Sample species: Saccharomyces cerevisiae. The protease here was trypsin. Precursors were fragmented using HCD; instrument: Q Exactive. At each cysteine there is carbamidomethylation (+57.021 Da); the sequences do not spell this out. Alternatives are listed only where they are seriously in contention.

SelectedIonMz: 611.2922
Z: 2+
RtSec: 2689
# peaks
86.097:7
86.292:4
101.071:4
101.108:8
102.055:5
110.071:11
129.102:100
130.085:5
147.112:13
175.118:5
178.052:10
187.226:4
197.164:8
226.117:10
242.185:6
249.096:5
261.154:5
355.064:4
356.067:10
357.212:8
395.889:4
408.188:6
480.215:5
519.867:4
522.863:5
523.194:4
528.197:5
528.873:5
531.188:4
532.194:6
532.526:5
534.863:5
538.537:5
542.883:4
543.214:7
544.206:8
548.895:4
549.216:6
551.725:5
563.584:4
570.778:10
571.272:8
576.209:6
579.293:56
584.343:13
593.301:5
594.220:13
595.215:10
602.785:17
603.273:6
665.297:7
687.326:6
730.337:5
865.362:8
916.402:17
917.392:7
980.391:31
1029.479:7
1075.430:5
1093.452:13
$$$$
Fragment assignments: 147.112 [y1], 261.154 [y2], 408.188 [y3], 665.297 [y5], 865.362 [y7], 980.391 [y8], 242.185 [b2], 357.212 [b3], 129.102 [y1-H2O], 130.085 [y1-NH3], 730.337 [y6-CH4SO], 916.402 [y8-CH4SO], 1029.479 [y9-CH4SO], 101.108 [a1], 579.293 [parent-CH4SO++], 602.785 [parent-NH3++], 86.097 [Imm-L/I], 101.071 [Imm-Q], 102.055 [Imm-E]
Peptide candidates:
  KLDAEEQM(+15.99)NK, probability 99%
Elemental formula: C49H84N14O20S | Calculated mass: 1220.5707 Da | Precursor mass error: -0.7 ppm | Backbone bonds with an ion: 6 of 9